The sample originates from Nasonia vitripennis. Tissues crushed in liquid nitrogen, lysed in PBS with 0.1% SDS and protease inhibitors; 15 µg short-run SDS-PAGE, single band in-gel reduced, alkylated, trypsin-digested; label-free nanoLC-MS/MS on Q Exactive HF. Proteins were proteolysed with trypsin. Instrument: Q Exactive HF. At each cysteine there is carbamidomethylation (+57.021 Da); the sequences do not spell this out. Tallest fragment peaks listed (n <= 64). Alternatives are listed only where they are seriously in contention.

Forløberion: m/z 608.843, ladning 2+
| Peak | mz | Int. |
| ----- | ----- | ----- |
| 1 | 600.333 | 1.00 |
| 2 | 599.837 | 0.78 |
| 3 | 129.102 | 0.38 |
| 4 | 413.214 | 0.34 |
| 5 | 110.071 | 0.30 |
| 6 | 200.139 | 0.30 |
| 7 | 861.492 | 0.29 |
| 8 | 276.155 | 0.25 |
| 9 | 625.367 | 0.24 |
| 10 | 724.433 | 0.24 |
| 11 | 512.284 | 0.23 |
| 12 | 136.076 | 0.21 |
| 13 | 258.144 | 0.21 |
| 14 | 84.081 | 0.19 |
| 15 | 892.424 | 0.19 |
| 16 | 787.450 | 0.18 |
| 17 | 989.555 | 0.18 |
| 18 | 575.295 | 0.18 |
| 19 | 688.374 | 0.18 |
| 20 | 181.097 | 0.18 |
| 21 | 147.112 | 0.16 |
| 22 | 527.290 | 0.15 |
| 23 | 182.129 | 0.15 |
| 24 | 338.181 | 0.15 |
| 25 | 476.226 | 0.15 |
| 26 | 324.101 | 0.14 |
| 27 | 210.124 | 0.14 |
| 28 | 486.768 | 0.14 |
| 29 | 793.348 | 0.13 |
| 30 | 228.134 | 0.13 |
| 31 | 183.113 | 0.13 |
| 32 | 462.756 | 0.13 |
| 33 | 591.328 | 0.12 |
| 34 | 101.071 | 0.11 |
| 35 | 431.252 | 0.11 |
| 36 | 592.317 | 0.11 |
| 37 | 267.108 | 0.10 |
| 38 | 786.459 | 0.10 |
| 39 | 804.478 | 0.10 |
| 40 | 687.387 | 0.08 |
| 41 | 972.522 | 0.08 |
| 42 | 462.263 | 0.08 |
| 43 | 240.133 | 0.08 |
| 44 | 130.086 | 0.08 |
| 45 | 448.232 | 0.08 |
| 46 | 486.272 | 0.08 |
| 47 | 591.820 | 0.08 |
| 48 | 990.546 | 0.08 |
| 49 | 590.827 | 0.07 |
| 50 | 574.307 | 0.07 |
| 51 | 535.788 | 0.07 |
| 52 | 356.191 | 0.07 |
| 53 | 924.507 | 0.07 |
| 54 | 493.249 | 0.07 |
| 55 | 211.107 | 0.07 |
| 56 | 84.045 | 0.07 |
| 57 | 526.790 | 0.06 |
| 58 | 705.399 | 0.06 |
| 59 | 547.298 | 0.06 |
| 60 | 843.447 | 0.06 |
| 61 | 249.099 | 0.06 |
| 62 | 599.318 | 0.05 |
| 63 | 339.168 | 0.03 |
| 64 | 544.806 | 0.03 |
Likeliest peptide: QVQHVIVHEK - near certain
Formula: C54H89N17O15
Matched intensity: 81%
Precursor neutral mass: 1215.671 Da
Interpreted peaks: 84.045 is immonium E-H2O, 84.081 is immonium K-NH3, 101.071 is a1, 110.071 is immonium H, 129.102 is y1-H2O, 130.086 is y1-NH3, 147.112 is y1, 200.139 is a2, 210.124 is b2-H2O, 211.107 is b2-NH3, 228.134 is b2, 249.099 is HE-H2O internal, 258.144 is y2-H2O, 267.108 is HE internal, 276.155 is y2, 338.181 is b3-H2O, 339.168 is b3-NH3, 356.191 is b3, 413.214 is y3, 431.252 is y7²⁺, 462.263 is b8-H2O²⁺, 462.756 is b8-NH3²⁺, 476.226 is b4-NH3, 486.272 is y8-H2O²⁺, 486.768 is y8-NH3²⁺, 493.249 is b4, 512.284 is y4, 526.790 is b9-H2O²⁺, 535.788 is b9²⁺, 544.806 is y9²⁺, 574.307 is b5-H2O, 575.295 is b5-NH3, 592.317 is b5, 599.837 is precursor-H2O²⁺, 600.333 is precursor-NH3²⁺, 625.367 is y5, 687.387 is b6-H2O, 688.374 is b6-NH3, 705.399 is b6, 724.433 is y6, 786.459 is b7-H2O, 787.450 is b7-NH3, 804.478 is b7, 861.492 is y7, 924.507 is b8-NH3, 972.522 is y8-NH3, 989.555 is y8